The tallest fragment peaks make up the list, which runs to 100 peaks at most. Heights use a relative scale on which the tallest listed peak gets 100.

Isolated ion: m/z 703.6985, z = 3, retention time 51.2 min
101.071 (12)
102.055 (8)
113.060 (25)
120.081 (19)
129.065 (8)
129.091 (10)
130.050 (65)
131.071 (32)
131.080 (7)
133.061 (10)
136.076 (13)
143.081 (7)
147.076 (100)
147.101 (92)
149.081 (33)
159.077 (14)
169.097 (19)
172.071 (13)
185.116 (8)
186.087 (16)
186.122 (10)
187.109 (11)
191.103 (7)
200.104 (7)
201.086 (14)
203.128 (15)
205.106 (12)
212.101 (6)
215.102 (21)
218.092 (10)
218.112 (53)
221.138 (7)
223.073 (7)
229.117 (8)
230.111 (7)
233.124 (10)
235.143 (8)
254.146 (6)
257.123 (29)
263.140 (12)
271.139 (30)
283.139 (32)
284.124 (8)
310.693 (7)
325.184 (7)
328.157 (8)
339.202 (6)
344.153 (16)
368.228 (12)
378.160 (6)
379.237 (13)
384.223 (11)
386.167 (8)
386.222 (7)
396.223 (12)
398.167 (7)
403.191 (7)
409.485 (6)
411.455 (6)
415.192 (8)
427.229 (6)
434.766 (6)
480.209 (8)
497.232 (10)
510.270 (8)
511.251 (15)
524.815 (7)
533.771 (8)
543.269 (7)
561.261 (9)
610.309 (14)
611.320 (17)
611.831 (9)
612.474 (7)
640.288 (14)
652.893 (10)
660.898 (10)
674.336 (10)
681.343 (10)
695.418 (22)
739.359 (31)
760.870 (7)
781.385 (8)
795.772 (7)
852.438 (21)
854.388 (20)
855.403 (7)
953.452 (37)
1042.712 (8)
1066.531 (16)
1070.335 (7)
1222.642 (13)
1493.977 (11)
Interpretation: VDPANIDEVIVGNVLSAGQAQ, probability 98%
Modifications: none; Theoretical neutral mass: 2108.0750 Da; Explained intensity: 46%; Cleavages seen: 12 of 20; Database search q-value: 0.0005; Termini: one end was not made by the enzyme; Residues the ladder does not order: V1-D2, P3-N5, D7-E8, V11-G12, N13-V14, S16-A17, G18-Q19
Fragment annotation:
y1 147.076
y2 218.112
y4 403.191
y6 561.261
y7 674.336
b2 215.102
b5 497.232
b6 610.309
b8 854.388
b9 953.452
b10 1066.531
b12 1222.642
y1-H2O 129.065
y1-NH3 130.050
y2-H2O 200.104
y2-NH3 201.086
y3-H2O 328.157
y4-NH3 386.167
b5-NH3 480.209
a2 187.109
int AGQ 257.123
int VGN 271.139
int PAN 283.139
int DPA 284.124
int SAGQ 344.153
int IVGN 384.223
int PANI 396.223
int DPAN 398.167
int PANID 511.251
int PANIDE 640.288
immonium Q 101.071
immonium E 102.055

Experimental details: Digestion enzyme: trypsin. Precursors were fragmented using HCD; instrument: Q Exactive HF.